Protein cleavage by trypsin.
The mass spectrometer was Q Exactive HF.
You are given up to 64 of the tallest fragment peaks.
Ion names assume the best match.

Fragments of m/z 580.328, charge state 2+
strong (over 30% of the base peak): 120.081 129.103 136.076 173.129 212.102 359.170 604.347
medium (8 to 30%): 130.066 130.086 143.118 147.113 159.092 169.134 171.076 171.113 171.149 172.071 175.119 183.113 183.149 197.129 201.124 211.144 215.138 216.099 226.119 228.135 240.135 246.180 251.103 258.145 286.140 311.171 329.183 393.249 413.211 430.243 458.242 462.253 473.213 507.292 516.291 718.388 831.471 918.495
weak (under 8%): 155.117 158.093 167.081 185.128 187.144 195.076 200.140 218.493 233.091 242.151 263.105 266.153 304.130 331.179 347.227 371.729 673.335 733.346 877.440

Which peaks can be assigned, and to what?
[(147.113, "y1"), (246.180, "y2"), (393.249, "y3"), (507.292, "y4"), (604.347, "y5"), (718.388, "y6"), (831.471, "y7"), (918.495, "y8"), (516.291, "y9++"), (242.151, "b3"), (329.183, "b4"), (129.103, "y1-H2O"), (130.086, "y1-NH3"), (311.171, "b4-H2O"), (240.135, "int. GIS-H2O"), (258.145, "int. GIS"), (359.170, "int. PNF"), (458.242, "int. PNFV"), (473.213, "int. NPNF"), (120.081, "immonium F")]

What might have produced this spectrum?
1) AGISLNPNFVK	0.99

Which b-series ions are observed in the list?
b3 and b4.

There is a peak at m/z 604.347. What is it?
mz=604.347; ion=y5; description=the last 5 residues (PNFVK), charge 1+

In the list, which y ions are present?
y1, y2, y3, y4, y5, y6, y7, y8 and y9.

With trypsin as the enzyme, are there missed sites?
No, none.